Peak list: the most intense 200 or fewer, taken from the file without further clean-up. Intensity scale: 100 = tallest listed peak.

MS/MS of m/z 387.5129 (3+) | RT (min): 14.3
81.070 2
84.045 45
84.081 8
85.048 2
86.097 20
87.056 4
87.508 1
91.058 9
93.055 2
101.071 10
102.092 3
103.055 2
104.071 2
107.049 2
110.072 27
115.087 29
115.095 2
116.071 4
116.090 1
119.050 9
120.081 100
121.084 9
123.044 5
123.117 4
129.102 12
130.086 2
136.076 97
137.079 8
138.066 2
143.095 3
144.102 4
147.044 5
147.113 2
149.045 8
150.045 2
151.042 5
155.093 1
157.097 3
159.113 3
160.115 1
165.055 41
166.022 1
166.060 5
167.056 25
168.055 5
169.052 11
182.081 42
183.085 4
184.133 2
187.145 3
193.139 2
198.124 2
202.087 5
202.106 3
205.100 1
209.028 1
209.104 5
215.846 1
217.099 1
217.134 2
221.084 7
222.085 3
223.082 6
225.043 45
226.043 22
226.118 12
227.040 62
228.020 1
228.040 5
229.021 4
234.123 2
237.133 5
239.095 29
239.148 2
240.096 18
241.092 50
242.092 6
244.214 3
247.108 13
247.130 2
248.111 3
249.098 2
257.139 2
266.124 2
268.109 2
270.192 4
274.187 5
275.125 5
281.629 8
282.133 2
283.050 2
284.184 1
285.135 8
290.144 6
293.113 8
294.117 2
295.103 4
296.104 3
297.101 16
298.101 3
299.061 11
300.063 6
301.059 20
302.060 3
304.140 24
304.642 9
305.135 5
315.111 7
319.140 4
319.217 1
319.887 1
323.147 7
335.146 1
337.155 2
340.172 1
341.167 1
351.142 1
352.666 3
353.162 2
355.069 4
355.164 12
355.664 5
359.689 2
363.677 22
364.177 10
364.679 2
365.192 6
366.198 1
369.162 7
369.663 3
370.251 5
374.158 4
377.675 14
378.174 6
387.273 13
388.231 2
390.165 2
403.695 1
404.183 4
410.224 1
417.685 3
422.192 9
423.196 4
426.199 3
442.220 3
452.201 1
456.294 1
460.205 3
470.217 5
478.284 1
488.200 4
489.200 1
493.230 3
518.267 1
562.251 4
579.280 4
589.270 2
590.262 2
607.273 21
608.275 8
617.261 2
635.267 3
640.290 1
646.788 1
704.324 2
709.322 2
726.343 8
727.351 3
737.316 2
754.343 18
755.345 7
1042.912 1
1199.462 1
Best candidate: FHHANFPQY - near certain
Modifications: none; Formula: C56H69N15O13; Calculated mass: 1159.5199 Da; Intensity explained: 40%; Source protein: Probable ATP-dependent RNA helicase DDX17 (DDX17, Q92841); Observed mass: 1159.517 Da; Stretches of unproven order: F1-H2
Explained peaks: 84.045 = Imm-Q-NH3; 85.048 = Imm-Q-NH3 M+1; 87.056 = Imm-N; 101.071 = Imm-Q; 110.072 = Imm-H; 120.081 = Imm-F; 121.084 = Imm-F M+1; 136.076 = Imm-Y; 137.079 = Imm-Y M+1; 182.081 = y1+; 183.085 = y1+ M+1; 257.139 = a2+; 285.135 = b2+; 293.113 = y2-NH3+; 294.117 = y2-NH3+ M+1; 304.140 = b5++; 304.642 = b5++ M+1; 323.147 = HAN internal; 369.162 = b6-NH3++; 369.663 = b6-NH3++ M+1; 377.675 = b6++; 378.174 = b6++ M+1; 390.165 = y3-NH3+; 404.183 = b3-H2O+; 417.685 = b7-NH3++; 422.192 = b3+; 423.196 = b3+ M+1; 426.199 = b7++; 460.205 = HHAN internal; 470.217 = HANF internal; 493.230 = b4+; 579.280 = a5+; 607.273 = b5+; 608.275 = b5+ M+1; 726.343 = a6+; 727.351 = a6+ M+1; 737.316 = b6-NH3+; 754.343 = b6+; 755.345 = b6+ M+1

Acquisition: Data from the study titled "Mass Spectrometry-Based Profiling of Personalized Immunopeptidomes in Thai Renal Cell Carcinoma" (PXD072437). This sample is of Homo sapiens origin. Conditions of this sample: material: kidney tumour tissue; clinical group: renal cell carcinoma; extract: HLA class I immunopeptides (W6/32 immunoprecipitation); fraction: 2. No protease was used to prepare these peptides. Mass spectrometer used: Q Exactive HF.